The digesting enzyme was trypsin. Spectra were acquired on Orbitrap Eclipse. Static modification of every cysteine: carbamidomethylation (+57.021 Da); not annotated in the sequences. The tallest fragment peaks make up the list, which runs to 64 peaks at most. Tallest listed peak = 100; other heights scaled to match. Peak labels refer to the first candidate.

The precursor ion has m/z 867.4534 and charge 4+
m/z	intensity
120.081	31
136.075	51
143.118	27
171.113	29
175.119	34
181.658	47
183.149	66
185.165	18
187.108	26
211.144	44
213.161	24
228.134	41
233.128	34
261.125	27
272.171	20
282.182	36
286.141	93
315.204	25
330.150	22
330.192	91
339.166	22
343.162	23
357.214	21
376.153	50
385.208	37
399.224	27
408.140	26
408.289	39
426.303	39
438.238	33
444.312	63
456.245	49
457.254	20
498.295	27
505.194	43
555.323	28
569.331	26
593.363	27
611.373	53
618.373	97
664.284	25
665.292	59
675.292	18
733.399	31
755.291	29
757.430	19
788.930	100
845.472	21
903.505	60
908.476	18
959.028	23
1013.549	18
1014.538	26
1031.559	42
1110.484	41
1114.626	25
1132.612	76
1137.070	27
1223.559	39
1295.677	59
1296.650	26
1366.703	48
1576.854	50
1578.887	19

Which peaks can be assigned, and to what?
- 315.204: y3
- 618.373: y5
- 733.399: y6
- 903.505: y8
- 1031.559: y9
- 1132.612: y10
- 1295.677: y11
- 1366.703: y12
- 456.245: y12^3+
- 1576.854: y14
- 788.930: y14^2+
- 845.472: y15^2+
- 959.028: y18^2+
- 171.113: b2
- 286.141: b3
- 385.208: b4
- 498.295: b5
- 555.323: b6
- 1013.549: y9-18
- 1014.538: y9-17
- 143.118: a2
- 357.214: a4
- 183.149: IP-28 internal
- 185.165: VL-28 internal
- 211.144: IP internal
- 213.161: VL internal
- 228.134: GGL internal
- 233.128: PY-28 internal
- 261.125: PY internal
- 282.182: PIA internal
- 376.153: PYD internal
- 399.224: ADVL internal
- 408.140: YDE internal
- 505.194: PYDE internal
- 755.291: PYDEYS internal
- 120.081: Imm-F
- 136.075: Imm-Y

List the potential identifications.
VADVLGIPYDEYSQGGLLPIAYTQGIDFRPAK
Certainty: almost certain, 99%